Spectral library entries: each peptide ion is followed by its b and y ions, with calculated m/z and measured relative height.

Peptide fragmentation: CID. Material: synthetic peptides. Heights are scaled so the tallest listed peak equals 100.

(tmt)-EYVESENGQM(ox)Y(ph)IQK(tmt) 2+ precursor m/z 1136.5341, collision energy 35
966.462 [100] (b6+),
750.387 [78] (b4+),
1080.505 [75] (b7+),
1192.563 [67] (y7+),
376.276 [64] (y1+),
621.345 [48] (b3+),
875.900 [37] (y12++),
522.276 [34] (b2+),
837.419 [34] (b5+),
1522.681 [34] (y10+),
1007.483 [29] (y5+),
359.213 [27] (b1+),
860.448 [26] (y4+),
1768.734 [20] (b12+),
1896.792 [18] (b13+),
1265.585 [17] (b9+),
504.334 [16] (y2+),
617.418 [16] (y3+),
826.365 [16] (y11++),
1306.606 [16] (y8+),
1412.620 [11] (b10+),
1913.855 [11] (y13+),
957.431 [10] (y13++),
1655.650 [9] (b11+),
1651.724 [8] (y11+),
1750.792 [7] (y12+),
761.844 [6] (y10++),
1435.649 [6] (y9+),
718.328 [5] (y9++),
1137.526 [5] (b8+),
596.785 [4] (y7++)

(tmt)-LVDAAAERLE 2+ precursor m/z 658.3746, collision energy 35
557.350 [100] (b3+),
759.400 [79] (y7+),
528.306 [76] (b8++),
628.387 [52] (b4+),
343.254 [26] (b1+),
417.246 [16] (y3+),
699.424 [14] (b5+),
442.323 [13] (b2+),
770.461 [13] (b6+),
899.504 [11] (b7+),
973.495 [10] (y9+),
487.251 [9] (y9++),
584.848 [9] (b9++),
344.685 [8] (y6++),
874.427 [8] (y8+),
546.288 [7] (y4+),
688.362 [5] (y6+),
617.325 [4] (y5+),
261.145 [2] (y2+)

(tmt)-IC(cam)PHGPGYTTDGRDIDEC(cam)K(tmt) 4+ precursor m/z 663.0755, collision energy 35
611.308 [100] (y8++),
956.949 [75] (y15++),
928.438 [69] (y14++),
769.870 [57] (y11++),
737.397 [47] (b4+),
714.843 [34] (b11++),
503.285 [32] (b2+),
879.912 [29] (y13++),
638.302 [27] (y15+++),
369.202 [26] (b4++),
397.713 [24] (b5++),
851.401 [22] (y12++),
719.346 [21] (y10++),
794.418 [18] (b5+),
536.306 [13] (y2+),
705.332 [13] (b17+++),
556.281 [12] (b8++),
586.944 [11] (y13+++),
376.276 [10] (y1+),
619.295 [10] (y14+++),
504.747 [9] (y6++),
474.750 [8] (b7++),
343.254 [7] (b1+),
716.339 [7] (y17+++),
665.349 [6] (y3+),
600.338 [5] (b3+),
606.805 [5] (b9++),
623.975 [5] (b15+++),
780.376 [5] (y4+),
893.460 [5] (y5+),
547.938 [4] (b13+++),
668.822 [3] (y9++),
683.988 [3] (y16+++),
878.917 [3] (b14++),
948.492 [3] (b7+),
446.239 [2] (b6++),
567.937 [2] (y12+++),
582.798 [2] (y7++),
743.353 [2] (b12++),
992.973 [2] (b16++),
1008.487 [2] (y6+),
1221.609 [2] (y8+),
447.234 [1] (y5++),
769.683 [1] (y18+++),
935.459 [1] (b15++),
1025.479 [1] (y16++)

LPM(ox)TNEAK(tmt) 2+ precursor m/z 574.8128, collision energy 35
518.271 [100] (y7++),
447.313 [62] (y2+),
376.276 [45] (y1+),
791.446 [38] (y5+),
690.398 [30] (y4+),
469.744 [19] (y6++),
938.481 [14] (y6+),
702.313 [13] (b6+),
459.227 [9] (b4+),
773.350 [7] (b7+),
345.703 [4] (y4++),
211.144 [3] (b2+),
358.180 [3] (b3+),
396.227 [2] (y5++)

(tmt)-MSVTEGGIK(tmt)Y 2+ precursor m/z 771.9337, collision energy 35
681.397 [100] (b9++),
996.556 [60] (y7+),
448.243 [40] (b2+),
539.339 [40] (y2+),
547.311 [40] (b3+),
1182.657 [40] (y9+),
361.211 [20] (b1+),
648.359 [20] (b4+),
766.466 [20] (y5+),
895.509 [20] (y6+),
1004.528 [20] (b8+),
1095.625 [20] (y8+)

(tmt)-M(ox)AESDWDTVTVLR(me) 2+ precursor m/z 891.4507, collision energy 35
702.451 [100] (y6+),
1003.557 [97] (y8+),
1080.451 [52] (b7+),
779.344 [49] (b5+),
1205.616 [35] (y10+),
703.352 [28] (y12++),
1405.696 [23] (y12+),
817.478 [17] (y7+),
577.285 [14] (b3+),
1593.767 [12] (b12+),
1118.584 [11] (y9+),
1334.659 [10] (y11+),
377.206 [8] (b1+),
502.335 [8] (y4+),
1280.567 [8] (b9+),
601.403 [7] (y5+),
965.424 [7] (b6+),
401.287 [6] (y3+),
448.243 [4] (b2+),
664.317 [4] (b4+),
1181.498 [4] (b8+),
1480.683 [4] (b11+),
302.219 [3] (y2+),
559.796 [3] (y9++),
1381.614 [3] (b10+),
603.312 [2] (y10++),
667.833 [2] (y11++)

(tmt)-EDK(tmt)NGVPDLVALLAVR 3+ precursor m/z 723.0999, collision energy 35
551.319 [100] (b6++),
1066.662 [62] (y10+),
657.359 [42] (b8++),
501.785 [36] (b5++),
854.582 [29] (y8+),
855.496 [26] (b12++),
847.530 [20] (y14++),
474.240 [19] (b2+),
798.953 [15] (b11++),
642.430 [13] (y6+),
969.609 [10] (y9+),
1101.630 [9] (b6+),
473.274 [8] (b4++),
741.498 [7] (y7+),
947.556 [7] (b14++),
763.435 [6] (b10++),
912.038 [6] (b13++),
571.393 [5] (y5+),
997.090 [5] (b15++),
905.043 [4] (y15++),
359.213 [3] (b1+),
416.252 [3] (b3++),
458.309 [3] (y4+),
599.845 [3] (b7++),
345.224 [2] (y3+),
533.835 [2] (y10++),
611.880 [2] (y12++),
831.498 [2] (b3+),
945.541 [2] (b4+),
1222.752 [2] (y12+),
1002.562 [1] (b5+),
1165.730 [1] (y11+),
1336.795 [1] (y13+)

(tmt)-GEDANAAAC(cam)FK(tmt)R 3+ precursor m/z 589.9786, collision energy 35
619.337 [100] (y9++),
531.261 [50] (b3+),
797.408 [35] (b11++),
716.341 [18] (b5+),
532.377 [13] (y2+),
676.851 [13] (y10++),
787.378 [10] (b6+),
583.819 [7] (y8++),
602.298 [7] (b4+),
858.415 [7] (b7+),
416.234 [6] (b2+),
526.797 [5] (y7++),
929.453 [5] (b8+),
455.760 [4] (y5++),
741.372 [4] (y11++),
910.513 [4] (y5+),
340.226 [3] (y3++),
420.242 [3] (y4++),
491.279 [3] (y6++),
839.476 [3] (y4+),
981.550 [3] (y6+),
175.119 [2] (y1+),
287.192 [2] (b1+),
679.445 [2] (y3+),
1089.483 [2] (b9+),
1052.587 [1] (y7+)

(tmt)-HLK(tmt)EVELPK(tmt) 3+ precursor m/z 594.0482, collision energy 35
473.328 [100] (y2+),
483.810 [87] (b4++),
654.408 [63] (b7++),
533.345 [57] (b5++),
597.866 [34] (b6++),
715.455 [30] (y4+),
650.916 [28] (y7++),
707.458 [27] (y8++),
814.524 [23] (y5+),
586.413 [22] (y3+),
376.276 [19] (y1+),
419.289 [17] (b3++),
367.229 [12] (b1+),
480.313 [10] (b2+),
943.566 [7] (y6+),
472.287 [5] (y6++),
1307.809 [4] (b7+),
702.934 [3] (b8++),
1194.725 [3] (b6+),
237.168 [2] (y2++),
966.614 [1] (b4+),
1065.682 [1] (b5+)

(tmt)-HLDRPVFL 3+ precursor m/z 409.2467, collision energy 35
547.819 [100] (b7++),
474.285 [26] (b6++),
475.292 [14] (y4+),
279.170 [5] (y2+),
132.102 [4] (y1+),
367.229 [4] (b1+),
298.174 [2] (b3++),
376.224 [2] (b4++),
430.255 [1] (y7++),
746.420 [1] (y6+)